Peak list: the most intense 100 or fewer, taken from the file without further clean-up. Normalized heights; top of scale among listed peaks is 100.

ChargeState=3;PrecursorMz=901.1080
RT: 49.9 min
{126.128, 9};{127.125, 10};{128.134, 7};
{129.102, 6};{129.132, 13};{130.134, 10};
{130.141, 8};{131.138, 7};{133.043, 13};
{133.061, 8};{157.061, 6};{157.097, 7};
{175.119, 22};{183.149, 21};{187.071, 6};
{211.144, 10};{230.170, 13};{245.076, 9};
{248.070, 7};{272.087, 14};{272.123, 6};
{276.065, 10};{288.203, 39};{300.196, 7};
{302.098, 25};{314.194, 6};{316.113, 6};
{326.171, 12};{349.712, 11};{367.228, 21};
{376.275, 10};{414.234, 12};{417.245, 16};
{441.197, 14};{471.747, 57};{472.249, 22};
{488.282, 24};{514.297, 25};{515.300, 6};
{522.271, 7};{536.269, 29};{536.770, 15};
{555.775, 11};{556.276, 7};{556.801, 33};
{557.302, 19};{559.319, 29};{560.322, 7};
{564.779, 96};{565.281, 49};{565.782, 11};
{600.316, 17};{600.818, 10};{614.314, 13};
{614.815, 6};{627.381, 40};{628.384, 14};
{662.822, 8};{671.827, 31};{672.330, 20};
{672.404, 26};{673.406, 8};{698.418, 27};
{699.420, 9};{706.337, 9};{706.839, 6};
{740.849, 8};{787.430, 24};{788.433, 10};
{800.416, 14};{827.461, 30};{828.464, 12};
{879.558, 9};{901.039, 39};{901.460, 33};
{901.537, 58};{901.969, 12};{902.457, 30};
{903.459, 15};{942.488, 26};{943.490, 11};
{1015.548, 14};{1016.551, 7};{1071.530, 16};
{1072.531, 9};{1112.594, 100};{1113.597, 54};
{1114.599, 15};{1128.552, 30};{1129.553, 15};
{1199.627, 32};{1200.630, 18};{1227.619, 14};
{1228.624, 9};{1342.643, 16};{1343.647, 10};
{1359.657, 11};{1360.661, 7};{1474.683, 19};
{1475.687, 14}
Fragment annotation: 126.128 -> tag reporter, 127.125 -> tag reporter, 128.134 -> tag reporter, 129.102 -> internal-GV-CO, 129.132 -> tag reporter, 130.134 -> tag reporter, 130.141 -> tag reporter, 131.138 -> tag reporter, 133.043 -> imm(C(cam)), 157.097 -> internal-GV, 175.119 -> y1, 183.149 -> internal-PL-CO, 187.071 -> internal-EG, 211.144 -> internal-PL, 230.170 -> tag ion, 245.076 -> internal-ED, 248.070 -> internal-C[+57.0215]S, 272.123 -> internal-GVD, 276.065 -> internal-DC[+57.0215], 288.203 -> y2, 302.098 -> internal-DEG, 314.194 -> b3(2+), 316.113 -> internal-AED, 326.171 -> internal-PLD, 349.712 -> b4(2+), 367.228 -> b1, 414.234 -> b5(2+), 417.245 -> y3, 441.197 -> internal-PLDD, 471.747 -> b6(2+), 472.249 -> b6(2+) M+1, 488.282 -> y4, 514.297 -> b2, 515.300 -> b2 M+1, 536.269 -> b7(2+), 536.770 -> b7(2+) M+1, 555.775 -> b8-H2O(2+), 556.276 -> b8-H2O(2+) M+1, 556.801 -> y10(2+), 557.302 -> y10(2+) M+1, 559.319 -> y5, 560.322 -> y5 M+1, 564.779 -> b8(2+), 565.281 -> b8(2+) M+1, 565.782 -> b8(2+) M+2, 600.316 -> y11(2+), 600.818 -> y11(2+) M+1, 614.314 -> b9(2+), 614.815 -> b9(2+) M+1, 627.381 -> b3, 628.384 -> b3 M+1, 662.822 -> b10-H2O(2+), 671.827 -> b10(2+), 672.330 -> b10(2+) M+1, 672.404 -> y6, 673.406 -> y6 M+1, 698.418 -> b4, 699.420 -> b4 M+1, 787.430 -> y7, 788.433 -> y7 M+1, 827.461 -> b5, 828.464 -> b5 M+1, 942.488 -> b6, 943.490 -> b6 M+1, 1015.548 -> y9, 1016.551 -> y9 M+1, 1071.530 -> b7, 1072.531 -> b7 M+1, 1112.594 -> y10, 1113.597 -> y10 M+1, 1114.599 -> y10 M+2, 1128.552 -> b8, 1129.553 -> b8 M+1, 1199.627 -> y11, 1200.630 -> y11 M+1, 1227.619 -> b9, 1228.624 -> b9 M+1, 1342.643 -> b10, 1343.647 -> b10 M+1, 1359.657 -> y12, 1360.661 -> y12 M+1, 1474.683 -> y13, 1475.687 -> y13 M+1
Proposed sequence: [+229.1629]-HFIAEDEGVDC[+57.0215]SPLDDLAAELR
Confidence: near certain
Next best: nothing close
Chemical formula: C113[13C]4H182N29[15N]O41S
Explained intensity: 84%
Cleavages seen: 20 of 21
Observed mass: 2700.302 Da
Order taken from the database: L14-D15

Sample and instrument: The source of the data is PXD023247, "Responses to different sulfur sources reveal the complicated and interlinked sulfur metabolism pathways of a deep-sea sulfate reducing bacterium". Organism: Oceanidesulfovibrio marinus. Recorded for this sample: run type: fraction series; strain: CS1; material: cells. Digest: trypsin. These are HCD spectra acquired on Q Exactive Plus.